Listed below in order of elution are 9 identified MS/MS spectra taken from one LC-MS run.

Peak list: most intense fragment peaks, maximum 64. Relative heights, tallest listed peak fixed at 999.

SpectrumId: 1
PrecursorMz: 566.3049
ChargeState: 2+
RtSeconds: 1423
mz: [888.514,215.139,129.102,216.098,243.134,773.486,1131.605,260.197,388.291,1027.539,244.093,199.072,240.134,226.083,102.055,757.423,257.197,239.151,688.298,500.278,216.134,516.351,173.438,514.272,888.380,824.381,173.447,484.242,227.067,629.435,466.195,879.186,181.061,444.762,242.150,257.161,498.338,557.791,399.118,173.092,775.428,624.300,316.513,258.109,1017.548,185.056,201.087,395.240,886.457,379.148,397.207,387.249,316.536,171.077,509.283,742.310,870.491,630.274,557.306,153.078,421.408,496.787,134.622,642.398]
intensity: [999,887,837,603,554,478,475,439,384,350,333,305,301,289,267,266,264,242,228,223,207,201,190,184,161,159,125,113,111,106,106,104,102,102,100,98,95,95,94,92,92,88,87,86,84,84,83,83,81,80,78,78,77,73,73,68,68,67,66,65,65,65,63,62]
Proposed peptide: NEDGSLQKKL - 99%
Peak annotations: 102.055 [immonium E], 216.098 [a2], 226.083 [b2-H2O], 227.067 [b2-NH3], 244.093 [b2], 260.197 [y2], 387.249 [y7(2+)], 388.291 [y3], 399.118 [b4-NH3], 444.762 [y8(2+)], 498.338 [y4-H2O], 500.278 [y9-H2O(2+)], 509.283 [y9(2+)], 516.351 [y4], 557.791 [prec-NH3(2+)], 629.435 [y5], 773.486 [y7], 888.514 [y8], 1017.548 [y9], 1131.605 [prec]

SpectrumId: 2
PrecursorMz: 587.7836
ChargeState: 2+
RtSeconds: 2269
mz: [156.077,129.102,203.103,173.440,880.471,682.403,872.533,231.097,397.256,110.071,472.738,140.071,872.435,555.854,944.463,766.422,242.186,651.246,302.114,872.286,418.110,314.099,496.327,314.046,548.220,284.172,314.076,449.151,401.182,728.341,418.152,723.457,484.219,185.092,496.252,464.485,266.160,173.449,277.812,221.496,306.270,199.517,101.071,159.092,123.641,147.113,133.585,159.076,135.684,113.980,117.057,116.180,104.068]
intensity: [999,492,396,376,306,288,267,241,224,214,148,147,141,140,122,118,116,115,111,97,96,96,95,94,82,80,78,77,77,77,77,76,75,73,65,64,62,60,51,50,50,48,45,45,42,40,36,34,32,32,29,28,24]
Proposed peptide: TEM[+15.9949]DWVLKH - 99%
Peak annotations: 110.071 [immonium H], 156.077 [y1], 159.092 [immonium W], 203.103 [a2], 231.097 [b2], 242.186 [internal LK], 266.160 [y2-H2O], 284.172 [y2], 302.114 [internal DW], 397.256 [y3], 401.182 [internal DWV], 449.151 [internal M[+15.9949]DW], 472.738 [y7(2+)], 496.327 [y4], 548.220 [internal M[+15.9949]DWV], 682.403 [y5], 880.471 [y7-CH4SO], 944.463 [y7]

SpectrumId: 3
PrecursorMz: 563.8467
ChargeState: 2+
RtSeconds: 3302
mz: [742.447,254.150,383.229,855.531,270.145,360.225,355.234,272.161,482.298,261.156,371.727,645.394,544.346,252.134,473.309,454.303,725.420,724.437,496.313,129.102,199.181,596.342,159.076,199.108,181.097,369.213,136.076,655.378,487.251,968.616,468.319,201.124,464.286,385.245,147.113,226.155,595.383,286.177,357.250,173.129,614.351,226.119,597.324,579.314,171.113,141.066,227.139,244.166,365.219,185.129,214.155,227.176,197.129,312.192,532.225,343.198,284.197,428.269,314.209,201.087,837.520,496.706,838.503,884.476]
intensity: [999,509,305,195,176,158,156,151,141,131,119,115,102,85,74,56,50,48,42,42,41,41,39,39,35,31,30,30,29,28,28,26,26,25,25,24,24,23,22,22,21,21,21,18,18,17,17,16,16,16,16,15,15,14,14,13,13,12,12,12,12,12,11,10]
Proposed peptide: ASILPTAIVNK - 99%
Peak annotations: 129.102 [y1-H2O], 141.066 [b2-H2O], 147.113 [y1], 159.076 [b2], 171.113 [internal PT-CO], 173.129 [internal SI-CO], 181.097 [internal PT-H2O], 185.129 [internal AI], 199.108 [internal PT], 199.181 [internal IL-CO], 201.124 [internal SI], 227.176 [internal IL], 244.166 [a3], 252.134 [internal PTA-H2O], 254.150 [b3-H2O], 261.156 [y2], 270.145 [internal PTA], 272.161 [b3], 284.197 [internal AIV], 286.177 [internal TAI], 312.192 [internal LPT], 314.209 [internal SIL], 343.198 [y3-NH3], 357.250 [a4], 360.225 [y3], 371.727 [y7(2+)], 383.229 [internal LPTA], 385.245 [b4], 428.269 [y8(2+)], 454.303 [a5], 464.286 [b5-H2O], 473.309 [y4], 482.298 [b5], 544.346 [y5], 596.342 [internal PTAIVN], 645.394 [y6], 724.437 [y7-H2O], 725.420 [y7-NH3], 742.447 [y7], 837.520 [y8-H2O], 838.503 [y8-NH3], 855.531 [y8], 968.616 [y9]

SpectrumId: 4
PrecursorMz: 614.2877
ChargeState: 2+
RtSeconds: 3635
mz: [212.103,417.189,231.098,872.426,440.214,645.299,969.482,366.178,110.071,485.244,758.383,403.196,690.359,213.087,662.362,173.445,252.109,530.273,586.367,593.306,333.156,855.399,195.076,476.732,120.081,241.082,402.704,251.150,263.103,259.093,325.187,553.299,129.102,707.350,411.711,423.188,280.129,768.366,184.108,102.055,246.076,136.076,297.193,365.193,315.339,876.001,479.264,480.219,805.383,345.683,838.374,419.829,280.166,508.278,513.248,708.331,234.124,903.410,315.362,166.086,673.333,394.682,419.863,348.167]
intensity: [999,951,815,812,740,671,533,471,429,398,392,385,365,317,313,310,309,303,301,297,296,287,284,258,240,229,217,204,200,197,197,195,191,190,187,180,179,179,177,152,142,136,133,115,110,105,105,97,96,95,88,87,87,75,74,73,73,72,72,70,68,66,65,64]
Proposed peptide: EEPNIDIHNF - 99%
Peak annotations: 102.055 [a1], 110.071 [immonium H], 120.081 [immonium F], 166.086 [y1], 184.108 [internal PN-CO], 212.103 [internal PN], 231.098 [a2], 241.082 [b2-H2O], 251.150 [internal IH], 252.109 [internal HN], 259.093 [b2], 263.103 [y2-NH3], 280.129 [y2], 325.187 [internal PNI], 365.193 [internal IHN], 366.178 [internal DIH], 417.189 [y3], 440.214 [internal PNID], 476.732 [y8-NH3(2+)], 479.264 [internal IDIH], 480.219 [internal DIHN], 485.244 [y8(2+)], 513.248 [y4-NH3], 530.273 [y4], 553.299 [internal PNIDI], 645.299 [y5], 690.359 [internal PNIDIH], 758.383 [y6], 855.399 [y7-NH3], 872.426 [y7], 969.482 [y8]

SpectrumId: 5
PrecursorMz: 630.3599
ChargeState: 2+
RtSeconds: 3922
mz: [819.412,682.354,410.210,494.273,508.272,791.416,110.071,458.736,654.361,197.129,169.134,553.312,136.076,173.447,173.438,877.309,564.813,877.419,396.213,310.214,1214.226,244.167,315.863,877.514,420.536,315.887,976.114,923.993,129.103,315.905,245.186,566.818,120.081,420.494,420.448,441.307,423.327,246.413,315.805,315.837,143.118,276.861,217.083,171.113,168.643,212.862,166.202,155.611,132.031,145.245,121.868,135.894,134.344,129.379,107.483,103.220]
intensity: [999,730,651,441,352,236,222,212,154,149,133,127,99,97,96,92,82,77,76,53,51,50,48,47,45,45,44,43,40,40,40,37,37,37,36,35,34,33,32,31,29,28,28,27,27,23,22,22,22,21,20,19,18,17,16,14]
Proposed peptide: RVAPEEHPVLL - 90%
Peak annotations: 110.071 [immonium H], 143.118 [internal VA-CO], 169.134 [internal PV-CO], 171.113 [internal VA], 197.129 [internal PV], 245.186 [y2], 310.214 [internal PVL], 410.210 [b7(2+)], 441.307 [y4], 458.736 [b8(2+)], 508.272 [b9(2+)], 553.312 [b5], 564.813 [b10(2+)], 654.361 [a6], 682.354 [b6], 791.416 [a7], 819.412 [b7]

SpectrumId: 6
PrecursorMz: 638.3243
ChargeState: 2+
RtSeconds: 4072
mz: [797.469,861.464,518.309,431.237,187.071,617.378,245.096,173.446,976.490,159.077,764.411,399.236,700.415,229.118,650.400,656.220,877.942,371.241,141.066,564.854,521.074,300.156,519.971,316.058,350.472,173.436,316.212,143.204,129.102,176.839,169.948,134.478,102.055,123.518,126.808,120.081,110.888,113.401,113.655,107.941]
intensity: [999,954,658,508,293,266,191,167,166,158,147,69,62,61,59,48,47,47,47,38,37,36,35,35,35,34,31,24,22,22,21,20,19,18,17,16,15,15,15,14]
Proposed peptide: GELDPM[+15.9949]VPVRF - 99%
Peak annotations: 102.055 [immonium E], 120.081 [immonium F], 159.077 [a2], 187.071 [b2], 229.118 [internal LD], 245.096 [internal PM[+15.9949]], 300.156 [b3], 399.236 [y7-CH4SO(2+)], 431.237 [y7(2+)], 518.309 [y4], 617.378 [y5], 700.415 [y6-CH4SO], 764.411 [y6], 797.469 [y7-CH4SO], 861.464 [y7], 976.490 [y8]

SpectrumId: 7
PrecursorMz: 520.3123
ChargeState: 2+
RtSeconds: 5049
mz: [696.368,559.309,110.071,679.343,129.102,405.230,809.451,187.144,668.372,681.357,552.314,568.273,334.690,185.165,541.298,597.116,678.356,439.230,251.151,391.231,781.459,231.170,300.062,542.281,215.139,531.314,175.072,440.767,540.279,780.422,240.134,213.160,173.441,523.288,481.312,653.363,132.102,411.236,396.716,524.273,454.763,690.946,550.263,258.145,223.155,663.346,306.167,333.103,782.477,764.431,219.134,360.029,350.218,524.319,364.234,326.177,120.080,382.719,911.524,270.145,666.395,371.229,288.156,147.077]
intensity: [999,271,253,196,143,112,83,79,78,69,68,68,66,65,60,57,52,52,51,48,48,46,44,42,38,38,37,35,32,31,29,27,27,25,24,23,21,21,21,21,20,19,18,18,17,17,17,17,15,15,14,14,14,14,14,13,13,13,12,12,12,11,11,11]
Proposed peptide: KESTLHLVL - 99%
Peak annotations: 110.071 [immonium H], 132.102 [y1], 187.144 [internal TL-CO], 213.160 [y2-H2O], 215.139 [internal TL], 223.155 [internal LH-CO], 231.170 [y2], 240.134 [b2-H2O], 251.151 [internal LH], 258.145 [b2], 350.218 [internal HLV], 364.234 [internal LHL], 396.716 [b7-NH3(2+)], 405.230 [b7(2+)], 439.230 [internal STLH], 454.763 [b8(2+)], 481.312 [y4], 531.314 [a5], 541.298 [b5-H2O], 542.281 [b5-NH3], 559.309 [b5], 668.372 [a6], 678.356 [b6-H2O], 679.343 [b6-NH3], 696.368 [b6], 781.459 [a7], 782.477 [y7], 809.451 [b7], 911.524 [y8]

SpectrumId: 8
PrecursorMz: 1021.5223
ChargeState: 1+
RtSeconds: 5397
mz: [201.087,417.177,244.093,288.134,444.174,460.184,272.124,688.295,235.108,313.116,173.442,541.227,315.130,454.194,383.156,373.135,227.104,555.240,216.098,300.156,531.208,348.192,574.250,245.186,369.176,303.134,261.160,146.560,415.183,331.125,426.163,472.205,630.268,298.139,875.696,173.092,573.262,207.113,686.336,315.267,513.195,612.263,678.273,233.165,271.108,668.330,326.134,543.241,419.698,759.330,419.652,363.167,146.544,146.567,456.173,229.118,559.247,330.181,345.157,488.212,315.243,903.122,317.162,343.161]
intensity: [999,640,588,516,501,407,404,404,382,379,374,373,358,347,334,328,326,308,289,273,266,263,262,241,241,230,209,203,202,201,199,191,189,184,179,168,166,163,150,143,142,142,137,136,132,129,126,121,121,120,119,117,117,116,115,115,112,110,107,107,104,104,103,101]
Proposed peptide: AEVDGASFLL - 99%
Peak annotations: 173.092 [a2], 201.087 [b2], 245.186 [y2], 300.156 [b3], 415.183 [b4], 454.194 [b5-H2O], 472.205 [b5], 543.241 [b6], 612.263 [b7-H2O], 630.268 [b7], 759.330 [b8-H2O]

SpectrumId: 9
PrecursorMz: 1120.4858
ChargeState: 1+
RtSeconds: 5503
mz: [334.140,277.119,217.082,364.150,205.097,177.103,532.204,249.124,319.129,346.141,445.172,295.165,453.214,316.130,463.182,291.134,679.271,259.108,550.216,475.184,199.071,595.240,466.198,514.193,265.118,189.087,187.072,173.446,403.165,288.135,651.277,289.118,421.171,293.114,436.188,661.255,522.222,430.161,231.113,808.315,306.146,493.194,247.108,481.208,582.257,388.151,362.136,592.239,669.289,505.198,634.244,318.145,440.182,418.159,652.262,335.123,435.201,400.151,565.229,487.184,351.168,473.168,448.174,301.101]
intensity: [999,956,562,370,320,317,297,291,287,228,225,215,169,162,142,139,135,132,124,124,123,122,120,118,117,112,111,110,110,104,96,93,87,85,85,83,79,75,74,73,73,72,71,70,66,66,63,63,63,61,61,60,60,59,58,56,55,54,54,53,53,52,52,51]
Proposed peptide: SEFEGFEYI - 99%
Peak annotations: 189.087 [a2], 217.082 [b2], 295.165 [y2], 316.130 [internal FEG-H2O], 334.140 [internal FEG], 364.150 [b3], 440.182 [internal FEY], 463.182 [internal EFEG], 475.184 [b4-H2O], 481.208 [internal FEGF], 493.194 [b4], 522.222 [a5], 532.204 [b5-H2O], 550.216 [b5], 679.271 [b6-H2O], 808.315 [b7-H2O]

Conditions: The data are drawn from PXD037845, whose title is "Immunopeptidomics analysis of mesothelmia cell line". Organism of origin: Homo sapiens. A protease was not used on the sample before the peptides were measured. The experiment used Orbitrap Fusion as its mass spectrometer.